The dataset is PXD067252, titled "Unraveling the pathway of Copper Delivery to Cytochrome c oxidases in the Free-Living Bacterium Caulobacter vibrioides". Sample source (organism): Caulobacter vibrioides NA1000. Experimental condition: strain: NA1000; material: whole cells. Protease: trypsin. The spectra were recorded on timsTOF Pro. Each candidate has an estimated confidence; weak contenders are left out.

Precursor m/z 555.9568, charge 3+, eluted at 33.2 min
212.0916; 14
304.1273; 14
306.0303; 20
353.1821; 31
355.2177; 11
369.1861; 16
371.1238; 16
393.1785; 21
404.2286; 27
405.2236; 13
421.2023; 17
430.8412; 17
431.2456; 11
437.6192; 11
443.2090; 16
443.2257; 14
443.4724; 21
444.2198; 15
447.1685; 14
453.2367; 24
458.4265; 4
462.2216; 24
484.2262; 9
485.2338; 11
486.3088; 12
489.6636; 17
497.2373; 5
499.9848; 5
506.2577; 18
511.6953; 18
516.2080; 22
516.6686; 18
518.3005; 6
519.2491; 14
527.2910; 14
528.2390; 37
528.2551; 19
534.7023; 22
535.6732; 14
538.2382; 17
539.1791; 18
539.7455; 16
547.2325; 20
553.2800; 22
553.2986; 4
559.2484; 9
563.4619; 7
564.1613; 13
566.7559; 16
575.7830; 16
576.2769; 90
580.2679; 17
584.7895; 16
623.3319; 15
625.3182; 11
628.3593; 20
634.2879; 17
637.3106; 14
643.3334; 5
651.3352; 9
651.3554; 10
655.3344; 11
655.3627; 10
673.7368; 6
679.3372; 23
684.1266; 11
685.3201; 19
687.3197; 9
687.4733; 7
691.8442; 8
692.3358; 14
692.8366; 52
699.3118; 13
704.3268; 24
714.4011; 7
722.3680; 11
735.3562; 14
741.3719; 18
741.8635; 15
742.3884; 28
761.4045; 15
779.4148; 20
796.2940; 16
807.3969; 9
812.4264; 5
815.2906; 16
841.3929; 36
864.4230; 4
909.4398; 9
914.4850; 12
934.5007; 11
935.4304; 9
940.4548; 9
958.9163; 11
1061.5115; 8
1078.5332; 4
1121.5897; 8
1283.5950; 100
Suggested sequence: ALVVDLDVHQGDGTAR
Certainty: 99%
Mods: none | Calculated mass: 1664.8482 Da | Backbone bonds with an ion: 11 of 15 | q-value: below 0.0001 | From protein: Deacetylase (CCNA_03763, A0A0H3CD28) | Residues: 154-169 | Order taken from the database: A1-L2, G13-R16
What each peak is: y4 (404.2286); y8 2+ (421.2023); y9-NH3 2+ (462.2216); y5 (519.2491); y10 2+ (528.2390); y6-NH3 (559.2484); y11-H2O 2+ (575.7830); y6 (576.2769); y11 2+ (584.7895); b13-H2O 2+ (651.3352); y13 2+ (691.8442); y7 (704.3268); y14 2+ (741.3719); y8 (841.3929); y9 (940.4548); y12 (1283.5950)